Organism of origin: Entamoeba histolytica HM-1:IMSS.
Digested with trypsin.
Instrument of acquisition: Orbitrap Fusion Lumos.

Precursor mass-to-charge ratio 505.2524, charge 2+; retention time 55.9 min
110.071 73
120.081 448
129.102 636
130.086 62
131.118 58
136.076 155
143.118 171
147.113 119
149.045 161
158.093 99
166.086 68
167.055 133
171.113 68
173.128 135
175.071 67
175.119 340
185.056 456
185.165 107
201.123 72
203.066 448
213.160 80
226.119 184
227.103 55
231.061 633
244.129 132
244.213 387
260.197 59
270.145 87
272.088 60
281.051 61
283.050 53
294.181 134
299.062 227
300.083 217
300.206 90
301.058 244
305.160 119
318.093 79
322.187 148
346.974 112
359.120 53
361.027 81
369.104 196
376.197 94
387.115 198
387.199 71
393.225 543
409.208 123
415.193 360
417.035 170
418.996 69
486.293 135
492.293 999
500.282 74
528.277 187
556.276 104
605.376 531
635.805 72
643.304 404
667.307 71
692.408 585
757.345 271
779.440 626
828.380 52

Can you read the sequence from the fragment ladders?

Precursor m/z = 505.2524, charge = 2+, neutral mass = 1008.490 Da.

y series, read from the C-terminus, beginning at water plus a proton (19.018):
y1 175.119: +156.101 = R
y2 322.187: +147.068 = F
y3 393.225: +71.038 = A
y4 492.293: +99.068 = V
y5 605.376: +113.083 = L/I
y6 692.408: +87.032 = S
y7 779.440: +87.032 = S
Remaining mass between the last y ion and MH+: 230.06 = perhaps D + D

b ladder (N-terminus first), start = proton (1.007):
b2 231.061: +230.054 = perhaps D + D
b3 318.093: +87.032 = S

So far the sequence reads [230.054]SSLVAFR, with masses in place of the unread parts. Any L could be I.

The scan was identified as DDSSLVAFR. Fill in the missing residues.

The gap of 230.054 is DD, calculated 230.054.
The whole peptide comes to 1008.488 Da, against 1008.490 measured.

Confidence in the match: 99%
Annotated peaks:
175.12  y(1)
322.19  y(2)
393.23  y(3)
492.29  y(4)
605.38  y(5)
692.41  y(6)
779.44  y(7)
231.06  b(2)
318.09  b(3)
158.09  y(1)-NH3
305.16  y(2)-NH3
376.20  y(3)-NH3
300.08  b(3)-H2O
387.12  b(4)-H2O
203.07  a(2)
143.12  internal-VA-CO
171.11  internal-VA
173.13  internal-SL-CO
175.07  internal-SS
185.17  internal-LV-CO
201.12  internal-SL
213.16  internal-LV
120.08  imm(F)